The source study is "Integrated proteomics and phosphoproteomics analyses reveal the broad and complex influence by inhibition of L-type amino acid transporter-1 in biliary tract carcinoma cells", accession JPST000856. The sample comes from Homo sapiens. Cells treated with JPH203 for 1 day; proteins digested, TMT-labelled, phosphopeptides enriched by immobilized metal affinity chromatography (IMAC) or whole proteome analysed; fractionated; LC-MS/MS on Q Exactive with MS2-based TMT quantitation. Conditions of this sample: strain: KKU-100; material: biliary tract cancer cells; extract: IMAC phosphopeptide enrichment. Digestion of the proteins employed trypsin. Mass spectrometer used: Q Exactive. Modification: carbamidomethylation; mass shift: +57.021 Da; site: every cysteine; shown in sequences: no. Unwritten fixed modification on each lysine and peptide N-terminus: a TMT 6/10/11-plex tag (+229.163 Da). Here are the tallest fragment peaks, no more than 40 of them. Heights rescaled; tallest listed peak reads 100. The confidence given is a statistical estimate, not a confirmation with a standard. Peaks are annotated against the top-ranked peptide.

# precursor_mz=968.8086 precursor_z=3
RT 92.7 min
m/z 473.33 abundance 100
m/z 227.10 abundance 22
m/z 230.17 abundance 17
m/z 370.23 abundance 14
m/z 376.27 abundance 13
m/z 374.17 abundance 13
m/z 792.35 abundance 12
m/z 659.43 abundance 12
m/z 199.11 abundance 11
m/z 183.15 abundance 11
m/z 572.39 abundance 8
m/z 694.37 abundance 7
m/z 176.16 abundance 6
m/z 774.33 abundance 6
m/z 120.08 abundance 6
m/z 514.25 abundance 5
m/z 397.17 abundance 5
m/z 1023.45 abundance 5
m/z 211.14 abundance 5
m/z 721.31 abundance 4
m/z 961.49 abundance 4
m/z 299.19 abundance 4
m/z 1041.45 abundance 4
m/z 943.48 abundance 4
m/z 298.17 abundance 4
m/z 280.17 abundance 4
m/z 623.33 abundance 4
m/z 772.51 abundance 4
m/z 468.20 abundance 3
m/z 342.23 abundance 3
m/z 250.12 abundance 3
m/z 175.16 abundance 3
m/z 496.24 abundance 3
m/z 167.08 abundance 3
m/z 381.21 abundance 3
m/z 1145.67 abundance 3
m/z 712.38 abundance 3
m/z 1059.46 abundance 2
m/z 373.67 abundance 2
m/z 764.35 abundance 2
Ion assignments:
imm(F) 120.08
int(PL-CO) 183.15
int(PE-CO) 199.11
int(PL) 211.14
int(PE) 227.10
cleaved tag 230.17
int(PLS-H2O) 280.17
int(PLS) 298.17
b2-H3PO4 370.23
int(PEF) 374.17
y1 376.27
b1 397.17
b2 468.20
y2 473.33
int(PLSTD) 514.25
y3 572.39
y4 659.43
b6-H3PO4 712.38
b5-H2O 721.31
y5 772.51
b6-H2O 792.35
y8 1145.67
Candidate sequences:
- S(+79.97)APSSAPST(+79.97)PLSTDAPEFLSVPK [0.45]
- S(+79.97)APSSAPS(+79.97)TPLSTDAPEFLSVPK [0.15]
- S(+79.97)APSSAPSTPLS(+79.97)TDAPEFLSVPK [0.10]
- S(+79.97)APSSAPSTPLST(+79.97)DAPEFLSVPK [0.10]
Localization is not certain.